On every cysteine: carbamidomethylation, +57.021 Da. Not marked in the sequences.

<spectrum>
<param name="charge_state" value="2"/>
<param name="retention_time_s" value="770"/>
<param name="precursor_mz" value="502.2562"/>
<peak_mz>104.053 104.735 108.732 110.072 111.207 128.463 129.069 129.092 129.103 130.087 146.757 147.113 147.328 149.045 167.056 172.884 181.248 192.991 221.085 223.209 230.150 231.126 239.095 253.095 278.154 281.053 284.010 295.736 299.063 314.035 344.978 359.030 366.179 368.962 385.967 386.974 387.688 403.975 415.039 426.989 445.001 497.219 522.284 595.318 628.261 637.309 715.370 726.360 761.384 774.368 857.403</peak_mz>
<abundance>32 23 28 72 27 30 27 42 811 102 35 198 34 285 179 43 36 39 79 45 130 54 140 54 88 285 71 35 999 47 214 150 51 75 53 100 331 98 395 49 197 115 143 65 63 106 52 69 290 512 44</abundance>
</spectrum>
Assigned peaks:
147.113: y1
278.154: y2
522.284: y4
637.309: y5
774.368: y6
387.688: y6²⁺
230.150: b2
595.318: b5
726.360: b6
857.403: b7
129.103: y1-H2O
130.087: y1-NH3
366.179: int(HDL)
497.219: int(HDLM)
104.053: imm(M)
110.072: imm(H)
Ranked matches:
1) TKHDLMMK, confident
Molecular formula: C42H74N12O12S2; Calculated mass: 1002.4991 Da; Error: -1.2 ppm; Explained intensity: 40%; Protein's organism: Homo sapiens; Precursor neutral mass: 1002.498 Da; Stretches of unproven order: T1-K2

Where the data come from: Material from Homo sapiens was analysed. Experimental condition: strain: HepG2; material: cell lysate; extract: biotinylated RNA probe streptavidin pull-down; fraction: gel band 03. Cleavage enzyme: trypsin. Recorded on Orbitrap Fusion Lumos.